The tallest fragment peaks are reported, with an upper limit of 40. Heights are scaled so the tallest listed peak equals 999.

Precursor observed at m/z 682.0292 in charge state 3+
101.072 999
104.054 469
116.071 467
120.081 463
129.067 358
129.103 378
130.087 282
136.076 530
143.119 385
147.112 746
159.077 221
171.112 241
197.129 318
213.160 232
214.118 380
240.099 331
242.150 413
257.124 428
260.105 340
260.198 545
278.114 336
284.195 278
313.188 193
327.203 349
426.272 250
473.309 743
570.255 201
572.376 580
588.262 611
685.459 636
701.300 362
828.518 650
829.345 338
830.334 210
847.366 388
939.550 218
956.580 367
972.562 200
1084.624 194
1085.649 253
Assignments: {"147.11": "y1", "260.20": "y2", "473.31": "y4", "572.38": "y5", "685.46": "y6", "828.52": "y7", "956.58": "y8", "1084.62": "y9", "159.08": "b2", "588.26": "b6", "847.37": "b8", "129.10": "y1-H2O", "130.09": "y1-NH3", "939.55": "y8-NH3", "570.26": "b6-H2O", "701.30": "b7-H2O", "829.35": "b8-H2O", "830.33": "b8-NH3", "213.16": "internal-IV", "214.12": "internal-VN", "242.15": "internal-QI", "257.12": "internal-QQ", "260.11": "internal-QM", "313.19": "internal-VNV", "327.20": "internal-IVN", "426.27": "internal-IVNV", "101.07": "Q immonium", "104.05": "M immonium"}
Peptide matches:
#1 TGTAEQMQIQQE(me)IVNVLK	good, 90%
PTMs: methylation on E12
Elemental formula: C87H150N24O30S
Calculated monoisotopic mass: 2043.0670 Da
Error: -0.6 ppm
Bonds covered: 11 of 17
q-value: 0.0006
Neutral mass: 2043.066 Da
Residues whose order the peaks leave open: T1-G2, T3-Q6, M7-Q8, N15-V16

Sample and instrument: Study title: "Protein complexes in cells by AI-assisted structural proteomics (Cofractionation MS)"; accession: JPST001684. The sample comes from Bacillus subtilis subsp. subtilis str. 168. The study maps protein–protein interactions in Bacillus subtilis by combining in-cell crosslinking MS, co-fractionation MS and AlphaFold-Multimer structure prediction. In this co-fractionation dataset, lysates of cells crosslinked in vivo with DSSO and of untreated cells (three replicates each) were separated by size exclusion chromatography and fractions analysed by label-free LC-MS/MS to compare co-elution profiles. Experimental condition: strain: 168. Digested with trypsin. The peptides were measured on Q Exactive.